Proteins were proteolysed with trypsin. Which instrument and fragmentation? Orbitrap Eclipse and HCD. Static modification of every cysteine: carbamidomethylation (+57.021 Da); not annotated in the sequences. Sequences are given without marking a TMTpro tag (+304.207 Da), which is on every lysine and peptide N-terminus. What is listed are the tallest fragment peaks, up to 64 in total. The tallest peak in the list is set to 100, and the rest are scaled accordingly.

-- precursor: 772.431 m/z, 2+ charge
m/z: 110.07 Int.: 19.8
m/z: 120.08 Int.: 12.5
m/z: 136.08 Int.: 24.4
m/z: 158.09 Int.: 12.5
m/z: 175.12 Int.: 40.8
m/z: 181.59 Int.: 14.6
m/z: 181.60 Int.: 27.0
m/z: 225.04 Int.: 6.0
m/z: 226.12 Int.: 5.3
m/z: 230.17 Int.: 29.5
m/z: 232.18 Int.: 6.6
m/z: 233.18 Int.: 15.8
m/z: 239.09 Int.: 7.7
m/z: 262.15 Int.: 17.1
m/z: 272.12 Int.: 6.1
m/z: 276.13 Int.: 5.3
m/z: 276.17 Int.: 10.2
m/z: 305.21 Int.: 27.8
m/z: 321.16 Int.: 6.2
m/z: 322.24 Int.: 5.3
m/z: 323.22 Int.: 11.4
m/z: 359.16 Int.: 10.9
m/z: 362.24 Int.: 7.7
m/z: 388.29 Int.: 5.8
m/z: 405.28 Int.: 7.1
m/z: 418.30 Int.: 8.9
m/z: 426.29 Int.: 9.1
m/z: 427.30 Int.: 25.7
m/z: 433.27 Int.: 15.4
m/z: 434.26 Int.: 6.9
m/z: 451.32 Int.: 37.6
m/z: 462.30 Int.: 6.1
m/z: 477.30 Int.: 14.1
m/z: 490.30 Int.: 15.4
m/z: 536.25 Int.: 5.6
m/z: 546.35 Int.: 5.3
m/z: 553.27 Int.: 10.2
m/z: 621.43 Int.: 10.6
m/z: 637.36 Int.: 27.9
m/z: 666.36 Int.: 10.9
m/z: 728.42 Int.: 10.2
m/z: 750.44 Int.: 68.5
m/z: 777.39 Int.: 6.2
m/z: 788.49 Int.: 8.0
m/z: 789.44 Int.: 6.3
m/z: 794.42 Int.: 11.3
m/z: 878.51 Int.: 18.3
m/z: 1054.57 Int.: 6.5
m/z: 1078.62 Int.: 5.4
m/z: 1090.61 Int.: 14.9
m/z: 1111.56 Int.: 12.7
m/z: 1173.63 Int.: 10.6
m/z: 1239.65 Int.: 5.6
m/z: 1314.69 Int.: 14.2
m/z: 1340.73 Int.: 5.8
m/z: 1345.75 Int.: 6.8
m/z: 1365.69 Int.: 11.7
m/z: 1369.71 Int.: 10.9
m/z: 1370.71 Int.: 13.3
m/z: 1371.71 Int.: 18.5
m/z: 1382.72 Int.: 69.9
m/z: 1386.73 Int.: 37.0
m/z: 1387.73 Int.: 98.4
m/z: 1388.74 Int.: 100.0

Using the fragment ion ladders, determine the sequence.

Charge 2+ and m/z 772.431 put the neutral mass of the precursor at 1542.847 Da.

y-ion ladder, read starting at the C-terminus, from H2O plus a proton (19.018):
y1 175.12: +156.10 = R
y 553.27: +378.15 = an unread stretch
y 666.36: +113.09 = L/I
y 794.42: +128.06 = Q
y 1054.57: +260.15 = a gap, perhaps F + L/I
What is left from the last y ion to MH+: 489.28 = a gap, perhaps A + N, or G + Q, after taking off the terminal +304.21

b ladder, read from the N-terminal end, beginning with a proton (1.007):
b1 362.24: +361.23 = G with the terminal +304.21
b2 490.30: +128.06 = Q
b3 637.36: +147.06 = F
b5 878.51: +241.15 = a gap, perhaps L/I + Q
b7 1078.62: +200.11 = a gap, perhaps L/I + S, or T + V
Between the last b ion and the whole peptide (MH+ - H2O): 447.22 = an unread stretch

Joining the ladders at b 637.36 and y 794.42: 113.08 = L/I
Joining the ladders at b 1078.62 and y 553.27: 87.03 = S
Joining the ladders at b 1078.62 and y 175.12: 291.12 = a gap, perhaps Q + Y

Combined: GQFLQLS[291.12]R. These steps give only the mass of each gap. L = Leu or Ile.

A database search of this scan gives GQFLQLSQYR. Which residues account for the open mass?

The gap of 291.12 is QY, calculated 291.122.
Whole peptide: calculated 1542.848 Da, measured 1542.847.

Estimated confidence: firm
Marked peaks: 175.12 = y1; 637.36 = b3; 305.21 = tag ion; 136.08 = immonium Y; 878.51 = b5; 490.30 = b2; 120.08 = immonium F; 158.09 = y1-NH3; 794.42 = y6; 666.36 = y5; 553.27 = y4; 362.24 = b1; 1054.57 = y8; 777.39 = y6-NH3; 321.16 = y2-NH3; 462.30 = a2; 536.25 = y4-NH3; 1078.62 = b7